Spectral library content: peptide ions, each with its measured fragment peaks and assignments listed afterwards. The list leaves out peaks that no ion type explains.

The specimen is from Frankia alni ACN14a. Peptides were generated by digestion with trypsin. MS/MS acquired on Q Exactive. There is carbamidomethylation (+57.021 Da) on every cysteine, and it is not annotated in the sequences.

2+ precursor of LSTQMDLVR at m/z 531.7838
74.061	127	immonium T
84.045	119	immonium Q-NH3
86.097	999	immonium L/I
101.071	87	immonium Q
104.053	46	immonium M
158.092	40	y1-NH3
161.092	33	int ST-CO
171.076	44	int ST-H2O
173.128	241	a2
175.119	340	y1
183.113	58	b2-H2O
189.087	44	int ST
201.123	196	b2
212.103	107	int TQ-H2O
230.113	195	int TQ
274.187	86	y2
284.160	81	b3-H2O
372.197	101	y6-H2O²⁺
387.271	212	y3
422.720	58	y7-H2O²⁺
502.298	226	y4
633.338	535	y5
744.369	127	y6-NH3
761.398	261	y6
862.446	295	y7
949.476	262	y8
P(correct): 0.99

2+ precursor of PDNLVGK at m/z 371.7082
70.066	999	immonium P
72.081	119	immonium V
84.081	167	immonium K-NH3
86.097	280	immonium L/I
101.108	35	immonium K
129.102	250	y1-H2O
130.086	145	y1-NH3
147.113	182	y1
185.092	130	a2
186.124	97	y2-H2O
187.107	34	y2-NH3
204.134	372	y2
213.087	138	b2
303.202	155	y3
327.130	218	b3
327.201	48	int NLV
343.162	177	int DNL
363.199	20	parent-NH3²⁺
412.218	120	a4
416.285	17	y4
440.213	118	b4
442.226	20	int DNLV
530.329	75	y5
645.357	171	y6
P(correct): 0.99